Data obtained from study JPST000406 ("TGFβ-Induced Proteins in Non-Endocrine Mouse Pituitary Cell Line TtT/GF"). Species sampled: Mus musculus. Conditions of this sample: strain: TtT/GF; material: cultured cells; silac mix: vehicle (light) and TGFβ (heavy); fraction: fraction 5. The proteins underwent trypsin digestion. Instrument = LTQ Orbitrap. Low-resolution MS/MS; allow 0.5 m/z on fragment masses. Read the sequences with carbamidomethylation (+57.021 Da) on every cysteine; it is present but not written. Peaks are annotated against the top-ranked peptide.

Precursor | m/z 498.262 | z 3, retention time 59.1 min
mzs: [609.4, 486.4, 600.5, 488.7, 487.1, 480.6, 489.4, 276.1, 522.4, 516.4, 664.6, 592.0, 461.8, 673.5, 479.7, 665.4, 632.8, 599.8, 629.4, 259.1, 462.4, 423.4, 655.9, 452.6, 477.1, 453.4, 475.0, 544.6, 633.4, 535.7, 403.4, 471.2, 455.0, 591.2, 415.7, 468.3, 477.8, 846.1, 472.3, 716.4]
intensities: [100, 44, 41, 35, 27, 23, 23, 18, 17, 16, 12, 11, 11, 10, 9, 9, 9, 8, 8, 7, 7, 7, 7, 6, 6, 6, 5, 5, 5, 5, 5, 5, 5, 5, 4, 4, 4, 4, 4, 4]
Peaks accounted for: b2+ = 276.1 | y3+ = 403.4 | y7++ = 415.7 | y8++ or b8-H2O++ = 480.6 | b8++ = 489.4 | y4+ = 516.4 | y10-H2O++ = 600.5 | y10++ = 609.4 | y5+ = 629.4 | y11-H2O++ = 664.6 | y11++ = 673.5 | y6+ = 716.4
Candidates:
1. FQEEENSLLHLK[Label:13C(6)] [99%]
Formula: C60[13C]6H103N17O22
Calculated mass: 1491.7665 Da
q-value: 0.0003
Organism: Mus musculus
Order taken from the database: H10-K12